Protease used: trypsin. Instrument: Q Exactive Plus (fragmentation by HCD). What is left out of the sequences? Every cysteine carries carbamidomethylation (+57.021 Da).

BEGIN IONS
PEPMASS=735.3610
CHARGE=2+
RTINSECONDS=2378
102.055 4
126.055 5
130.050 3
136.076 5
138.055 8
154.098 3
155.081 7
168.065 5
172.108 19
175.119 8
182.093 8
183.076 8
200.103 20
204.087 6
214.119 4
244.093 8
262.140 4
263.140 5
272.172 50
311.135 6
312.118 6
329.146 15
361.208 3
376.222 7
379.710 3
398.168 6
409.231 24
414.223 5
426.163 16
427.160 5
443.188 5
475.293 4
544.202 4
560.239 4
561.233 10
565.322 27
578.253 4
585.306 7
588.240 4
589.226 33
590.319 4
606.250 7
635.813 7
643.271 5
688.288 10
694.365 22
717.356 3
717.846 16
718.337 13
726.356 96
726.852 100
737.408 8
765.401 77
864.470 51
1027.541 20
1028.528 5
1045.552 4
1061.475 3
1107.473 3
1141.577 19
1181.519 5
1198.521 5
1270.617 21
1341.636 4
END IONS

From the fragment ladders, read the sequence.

The precursor at m/z 735.3610, charge 2+, has a neutral mass of 1468.707 Da.

y ladder, read from the C-terminal end, beginning with water plus a proton (19.018):
y1 175.119: +156.101 = R
y2 272.172: +97.053 = P
y3 409.231: +137.059 = H
y? 565.322: +156.091 = tentatively R, or G + V, order unknown
y? 694.365: +129.043 = E
y? 765.401: +71.036 = A
y? 864.470: +99.069 = V
y? 1027.541: +163.071 = Y
y? 1141.577: +114.036 = N
y? 1270.617: +129.040 = E
Beyond the last y ion, up to the whole peptide (MH+): 199.10 = tentatively A + Q, order unknown

b ladder, read from the N-terminal end, beginning with a proton (1.007):
b2 200.103: +199.096 = tentatively A + Q, order unknown
b3 329.146: +129.043 = E
b4 443.188: +114.042 = N
b5 606.250: +163.062 = Y

Putting the steps together: [199.096]ENYVAE[156.091]HPR. This is not a full sequence.

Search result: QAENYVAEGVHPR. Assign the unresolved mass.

199.096 = QA (calculated 199.096)
156.091 = GV (calculated 156.090)
Its calculated mass is 1468.706 Da, and the precursor gives 1468.707.

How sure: 99%
Peaks accounted for: E immonium 102.06, Y immonium 136.08, a2 172.11, y1 175.12, b2-H2O 182.09, b2-NH3 183.08, b2 200.10, EN internal 244.09, YV internal 263.14, y2 272.17, b3-H2O 311.14, b3-NH3 312.12, b3 329.15, y3 409.23, b4-NH3 426.16, b4 443.19, y5 565.32, a5 578.25, b5-H2O 588.24, b5-NH3 589.23, b5 606.25, y11²⁺ 635.81, b6-NH3 688.29, y6 694.37, precursor-H2O²⁺ 726.36, precursor-NH3²⁺ 726.85, y7 765.40, y8 864.47, y9 1027.54, y10 1141.58, b11-NH3 1181.52, y11 1270.62